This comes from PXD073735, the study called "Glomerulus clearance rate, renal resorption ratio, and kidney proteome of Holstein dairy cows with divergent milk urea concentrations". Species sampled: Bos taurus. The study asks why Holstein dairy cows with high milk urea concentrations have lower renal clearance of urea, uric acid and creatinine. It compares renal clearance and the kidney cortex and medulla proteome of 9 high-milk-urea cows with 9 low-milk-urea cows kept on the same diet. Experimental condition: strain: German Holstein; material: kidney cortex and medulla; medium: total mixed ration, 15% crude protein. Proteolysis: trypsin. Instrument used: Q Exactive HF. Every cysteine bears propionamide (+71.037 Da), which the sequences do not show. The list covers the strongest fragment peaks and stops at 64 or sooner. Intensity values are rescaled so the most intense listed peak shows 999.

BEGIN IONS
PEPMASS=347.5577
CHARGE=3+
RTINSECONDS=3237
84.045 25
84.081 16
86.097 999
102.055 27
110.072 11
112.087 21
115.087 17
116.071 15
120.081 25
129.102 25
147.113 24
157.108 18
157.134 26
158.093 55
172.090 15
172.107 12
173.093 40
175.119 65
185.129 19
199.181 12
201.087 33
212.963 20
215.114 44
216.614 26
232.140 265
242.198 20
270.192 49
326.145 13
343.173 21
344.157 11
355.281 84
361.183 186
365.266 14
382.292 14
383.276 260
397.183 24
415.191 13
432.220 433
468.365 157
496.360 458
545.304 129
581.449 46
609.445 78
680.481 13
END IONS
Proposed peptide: RIILLAEGR - 99%
Mods: none | Formula: C46H85N15O12 | Calculated monoisotopic mass: 1039.6502 Da | Error: +1.0 ppm | Matched intensity: 94% | Cleavages seen: 7 of 8 | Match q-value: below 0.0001 | Precursor neutral mass: 1039.651 Da | Stretches of unproven order: R1-I2
Peak identities:
175.12  y1
232.14  y2
361.18  y3
432.22  y4
216.61  y4(2+)
545.30  y5
270.19  b2
383.28  b3
496.36  b4
609.45  b5
680.48  b6
157.11  y1-18
158.09  y1-17
215.11  y2-17
343.17  y3-18
344.16  y3-17
172.09  y3-18(2+)
415.19  y4-17
365.27  b3-18
242.20  a2
355.28  a3
468.37  a4
581.45  a5
157.13  LA-28 internal
173.09  AE-28 internal
185.13  LA internal
201.09  AE internal
84.05  Imm-E-18
86.10  Imm-L/I
102.06  Imm-E
112.09  Imm-R-17